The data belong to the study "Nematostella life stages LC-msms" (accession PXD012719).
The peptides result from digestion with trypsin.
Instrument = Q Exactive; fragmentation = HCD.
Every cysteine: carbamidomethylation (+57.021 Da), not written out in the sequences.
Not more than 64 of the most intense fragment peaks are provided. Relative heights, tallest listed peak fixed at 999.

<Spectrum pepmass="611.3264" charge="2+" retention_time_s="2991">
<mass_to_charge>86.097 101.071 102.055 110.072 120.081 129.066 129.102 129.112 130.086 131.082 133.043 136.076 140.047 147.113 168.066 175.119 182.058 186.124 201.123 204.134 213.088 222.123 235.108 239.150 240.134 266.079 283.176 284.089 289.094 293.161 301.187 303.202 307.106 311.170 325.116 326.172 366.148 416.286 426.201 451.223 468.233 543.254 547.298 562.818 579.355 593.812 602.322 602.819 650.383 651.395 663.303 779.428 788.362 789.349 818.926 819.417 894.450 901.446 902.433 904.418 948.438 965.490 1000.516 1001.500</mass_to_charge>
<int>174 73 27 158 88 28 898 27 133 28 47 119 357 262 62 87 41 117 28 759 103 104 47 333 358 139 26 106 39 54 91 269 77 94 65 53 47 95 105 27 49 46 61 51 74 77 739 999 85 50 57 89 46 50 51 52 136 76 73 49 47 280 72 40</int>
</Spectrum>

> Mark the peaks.
ion	m/z
y1 +K	147.113
y2 +G	204.134
y3 +V	303.202
y4 +L	416.286
y5 +Y	579.355
y6 +A	650.383
y7 +E	779.428
y8 +D	894.450
y9 +A	965.490
y10++ +K	547.298
y1-H2O	129.102
y1-NH3	130.086
y2-H2O	186.124
b2-H2O	239.150
b2-NH3	240.134
b3-NH3	311.170
b4-NH3	426.201
b7-H2O	788.362
b7-NH3	789.349
b8-H2O	901.446
b8-NH3	902.433
b8-H2O++	451.223
b9-H2O	1000.516
b9-NH3	1001.500
a1	101.071
prec-H2O++	602.322
prec-NH3++	602.819
int AY	235.108
imm(L/I)	86.097
imm(E)	102.055
imm(Y)	136.076

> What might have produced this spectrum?
QKADEAYLVGK
Assignment confidence: 99%

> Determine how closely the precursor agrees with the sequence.
The computed m/z is 611.3273; the error is therefore -1.5 ppm.